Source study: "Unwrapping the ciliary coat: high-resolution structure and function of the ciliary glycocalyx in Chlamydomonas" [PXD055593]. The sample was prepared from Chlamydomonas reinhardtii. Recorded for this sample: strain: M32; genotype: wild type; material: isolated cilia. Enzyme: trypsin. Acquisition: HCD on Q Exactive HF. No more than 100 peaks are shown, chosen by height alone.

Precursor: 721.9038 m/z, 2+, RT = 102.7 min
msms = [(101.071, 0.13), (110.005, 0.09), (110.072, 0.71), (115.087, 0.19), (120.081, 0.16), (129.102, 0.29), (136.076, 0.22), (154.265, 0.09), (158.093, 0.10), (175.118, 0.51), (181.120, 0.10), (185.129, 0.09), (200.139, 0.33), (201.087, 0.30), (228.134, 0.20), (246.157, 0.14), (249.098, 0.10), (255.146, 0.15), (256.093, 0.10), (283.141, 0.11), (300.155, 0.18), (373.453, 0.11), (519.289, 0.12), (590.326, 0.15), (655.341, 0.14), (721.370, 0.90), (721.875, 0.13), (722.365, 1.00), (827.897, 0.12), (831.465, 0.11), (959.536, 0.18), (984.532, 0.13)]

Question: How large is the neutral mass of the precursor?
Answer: 1441.793 Da, obtained as 2 × (m/z − 1.00728).

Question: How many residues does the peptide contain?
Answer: Length: 14 residues.

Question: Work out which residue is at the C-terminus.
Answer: Arginine (R)

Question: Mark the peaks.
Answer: 175.118 -> y1, 246.157 -> y2, 519.289 -> y5, 590.326 -> y6, 831.465 -> y8, 959.536 -> y9, 201.087 -> b2, 300.155 -> b3, 158.093 -> y1-NH3, 101.071 -> Q immonium

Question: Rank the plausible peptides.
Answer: AEVALQQLAVSSAR
How sure: very high, 99%